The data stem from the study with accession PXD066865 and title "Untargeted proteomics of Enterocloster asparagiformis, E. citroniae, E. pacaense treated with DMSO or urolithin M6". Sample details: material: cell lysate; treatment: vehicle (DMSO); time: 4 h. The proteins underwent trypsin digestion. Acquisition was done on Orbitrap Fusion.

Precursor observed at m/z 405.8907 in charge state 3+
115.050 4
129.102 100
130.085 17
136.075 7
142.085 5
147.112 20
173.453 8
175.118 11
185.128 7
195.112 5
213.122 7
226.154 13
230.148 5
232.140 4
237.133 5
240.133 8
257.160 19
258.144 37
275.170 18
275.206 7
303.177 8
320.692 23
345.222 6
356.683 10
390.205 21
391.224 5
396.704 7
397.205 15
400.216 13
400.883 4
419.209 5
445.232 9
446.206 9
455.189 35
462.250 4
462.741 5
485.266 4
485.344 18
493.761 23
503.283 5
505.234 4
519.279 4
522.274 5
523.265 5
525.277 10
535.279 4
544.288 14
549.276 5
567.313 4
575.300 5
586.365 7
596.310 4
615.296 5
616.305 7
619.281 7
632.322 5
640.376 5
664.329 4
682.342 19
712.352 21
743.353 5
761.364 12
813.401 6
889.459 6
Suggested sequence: KTPKEEIDQK 99%
Calculated mass: 1214.6507 Da; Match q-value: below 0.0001; Neutral mass: 1214.650 Da
Assigned peaks: 129.102 -> y1-H2O; 130.085 -> y1-NH3; 147.112 -> y1; 213.122 -> b2-NH3; 230.148 -> b2; 257.160 -> y2-H2O; 258.144 -> y2-NH3; 275.170 -> y2; 400.216 -> p-NH3³⁺; 445.232 -> y7²⁺; 462.741 -> b8-NH3²⁺; 485.266 -> y4-H2O; 493.761 -> y8²⁺; 503.283 -> y4; 535.279 -> b9²⁺; 544.288 -> y9²⁺; 567.313 -> b5-NH3; 615.296 -> y5-NH3; 632.322 -> y5; 712.352 -> int PKEEID; 743.353 -> y6-H2O; 761.364 -> y6; 889.459 -> y7